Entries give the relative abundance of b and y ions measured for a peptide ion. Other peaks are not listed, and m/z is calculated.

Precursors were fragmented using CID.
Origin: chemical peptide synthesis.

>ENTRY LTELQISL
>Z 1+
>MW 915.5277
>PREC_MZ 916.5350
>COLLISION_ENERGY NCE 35
Peak,m/z,intensità,assegnazione
1,344.182,6,b3
2,457.266,9,b4
3,460.277,5,y4
4,573.361,3,y5
5,585.324,33,b5
6,698.408,100,b6
7,702.403,2,y6
8,785.440,58,b7
9,803.451,2,y7

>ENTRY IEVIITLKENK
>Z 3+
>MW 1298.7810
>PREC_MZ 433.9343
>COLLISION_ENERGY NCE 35
Peak,m/z,intensità,assegnazione
1,243.134,24,b2
2,261.156,4,y2
3,342.202,2,b3
4,366.716,1,y6++
5,423.258,5,y7++
6,479.800,10,y8++
7,520.324,4,b9++
8,529.334,100,y9++
9,593.856,46,y10++
10,732.425,2,y6
11,845.509,2,y7

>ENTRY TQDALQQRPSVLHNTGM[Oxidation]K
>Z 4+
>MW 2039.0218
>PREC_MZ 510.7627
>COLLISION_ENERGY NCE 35
Peak,m/z,intensità,assegnazione
1,230.114,5,b2
2,504.596,2,y13+++
3,542.291,2,y14+++
4,550.282,1,y10++
5,566.260,13,y5
6,582.968,5,b16+++
7,604.312,100,y16+++
8,646.999,3,y17+++
9,756.391,1,y13++

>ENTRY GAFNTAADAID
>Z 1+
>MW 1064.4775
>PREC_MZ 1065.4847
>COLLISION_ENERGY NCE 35
Peak,m/z,intensità,assegnazione
1,433.193,1,y4
2,562.262,3,b6
3,575.267,2,y6
4,633.299,3,b7
5,748.326,7,b8
6,790.358,3,y8
7,819.363,32,b9
8,932.447,100,b10
9,937.426,4,y9

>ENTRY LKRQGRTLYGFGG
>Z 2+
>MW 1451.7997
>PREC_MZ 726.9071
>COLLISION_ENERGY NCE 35
Peak,m/z,intensità,assegnazione
1,242.186,10,b2
2,280.129,12,y3
3,337.151,8,y4
4,370.238,10,b6++
5,398.287,31,b3
6,420.762,10,b7++
7,435.727,8,y8++
8,464.238,10,y9++
9,477.304,18,b8++
10,500.214,22,y5
11,526.346,18,b4
12,528.267,12,y10++
13,558.835,31,b9++
14,583.367,12,b5
15,587.346,39,b10++
16,606.318,78,y11++
17,613.298,18,y6
18,660.880,47,b11++
19,670.365,31,y12++
20,689.391,100,b12++
21,714.346,14,y7
22,739.469,12,b6
23,840.516,4,b7
24,870.447,10,y8
25,927.468,49,y9
26,953.600,6,b8
27,1055.527,98,y10
28,1116.664,2,b9
29,1173.685,4,b10
30,1211.628,2,y11

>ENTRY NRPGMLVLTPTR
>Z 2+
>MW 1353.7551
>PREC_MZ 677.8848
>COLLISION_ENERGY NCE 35
Peak,m/z,intensità,assegnazione
1,271.151,16,b2
2,373.219,7,y3
3,474.267,7,y4
4,491.779,2,b9++
5,540.305,2,b10++
6,542.813,7,y10++
7,556.266,2,b5
8,587.351,12,y5
9,590.829,2,b11++
10,620.863,4,y11++
11,669.350,82,b6
12,686.420,11,y6
13,768.419,10,b7
14,799.504,10,y7
15,881.503,12,b8
16,930.544,3,y8
17,982.550,23,b9
18,987.566,4,y9
19,1084.618,100,y10
20,1180.651,11,b11

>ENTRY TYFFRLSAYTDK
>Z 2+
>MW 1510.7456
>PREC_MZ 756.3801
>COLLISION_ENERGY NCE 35
Peak,m/z,intensità,assegnazione
1,262.140,20,y2
2,265.118,11,b2
3,363.187,32,y3
4,412.187,7,b3
5,477.256,2,y8++
6,493.758,2,b8++
7,526.251,32,y4
8,550.790,10,y9++
9,575.290,3,b9++
10,597.288,29,y5
11,624.325,79,y10++
12,625.814,3,b10++
13,683.327,2,b11++
14,684.320,30,y6
15,705.856,26,y11++
16,715.356,36,b5
17,797.404,25,y7
18,828.440,20,b6
19,915.472,40,b7
20,953.505,15,y8
21,986.509,81,b8
22,1100.573,27,y9
23,1149.573,91,b9
24,1247.642,42,y10
25,1250.620,50,b10
26,1365.647,100,b11

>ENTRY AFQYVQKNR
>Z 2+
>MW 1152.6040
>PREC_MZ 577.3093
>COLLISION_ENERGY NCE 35
Peak,m/z,intensità,assegnazione
1,175.119,5,y1
2,219.113,15,b2
3,289.162,20,y2
4,347.171,25,b3
5,404.227,8,y6++
6,417.257,33,y3
7,468.257,56,y7++
8,490.253,3,b8++
9,510.235,52,b4
10,541.791,32,y8++
11,545.315,89,y4
12,609.303,15,b5
13,644.384,64,y5
14,737.362,8,b6
15,807.447,100,y6
16,935.506,24,y7
17,979.500,5,b8

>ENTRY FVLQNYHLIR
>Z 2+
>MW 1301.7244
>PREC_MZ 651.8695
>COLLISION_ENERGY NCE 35
Peak,m/z,intensità,assegnazione
1,247.144,13,b2
2,288.203,13,y2
3,360.228,7,b3
4,401.287,20,y3
5,472.259,13,y7++
6,488.287,7,b4
7,508.272,7,b8++
8,528.801,100,y8++
9,538.346,40,y4
10,578.335,20,y9++
11,602.330,13,b5
12,701.409,20,y5
13,815.452,47,y6
14,902.452,7,b7
15,943.511,33,y7
16,1015.536,13,b8
17,1056.595,33,y8
18,1128.620,27,b9